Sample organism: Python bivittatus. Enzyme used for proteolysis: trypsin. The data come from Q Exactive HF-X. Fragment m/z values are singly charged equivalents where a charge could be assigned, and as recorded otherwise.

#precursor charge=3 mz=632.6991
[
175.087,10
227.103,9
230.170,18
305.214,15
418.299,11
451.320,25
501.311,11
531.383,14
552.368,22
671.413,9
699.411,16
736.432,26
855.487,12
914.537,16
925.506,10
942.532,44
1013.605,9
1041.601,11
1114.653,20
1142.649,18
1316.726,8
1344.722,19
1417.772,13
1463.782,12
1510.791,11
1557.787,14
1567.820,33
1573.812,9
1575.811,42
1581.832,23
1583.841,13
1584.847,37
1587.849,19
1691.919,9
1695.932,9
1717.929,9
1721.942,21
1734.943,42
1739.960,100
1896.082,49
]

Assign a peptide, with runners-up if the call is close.
[TMTpro]-GRPTPEVTW[Oxidation]TK[TMTpro] - 0.90

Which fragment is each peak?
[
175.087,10 ?
227.103,9 ?
230.170,18 ?
305.214,15 cleaved tag
418.299,11 ?
451.320,25 y1
501.311,11 b2-NH3
531.383,14 ?
552.368,22 y2
671.413,9 ?
699.411,16 b4-NH3
736.432,26 y3-H2O
855.487,12 y4
914.537,16 a6
925.506,10 b6-NH3
942.532,44 b6
1013.605,9 a7
1041.601,11 b7
1114.653,20 a8
1142.649,18 b8
1316.726,8 a9
1344.722,19 b9
1417.772,13 ?
1463.782,12 ?
1510.791,11 ?
1557.787,14 ?
1567.820,33 ?
1573.812,9 ?
1575.811,42 ?
1581.832,23 ?
1583.841,13 ?
1584.847,37 ?
1587.849,19 ?
1691.919,9 ?
1695.932,9 ?
1717.929,9 ?
1721.942,21 ?
1734.943,42 ?
1739.960,100 ?
1896.082,49 parent
]

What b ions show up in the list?
b6, b7, b8 and b9.

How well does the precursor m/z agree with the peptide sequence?
Referenced to the computed m/z of 632.6993, the error is -0.4 ppm.

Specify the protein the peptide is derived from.
Titin (TTN, A0A9F5I8Y1), residues 20096 to 20106.

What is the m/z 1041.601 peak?
The ion observed at m/z 1041.601 is b7. It represents the first 7 residues (GRPTPEV), charge 1+.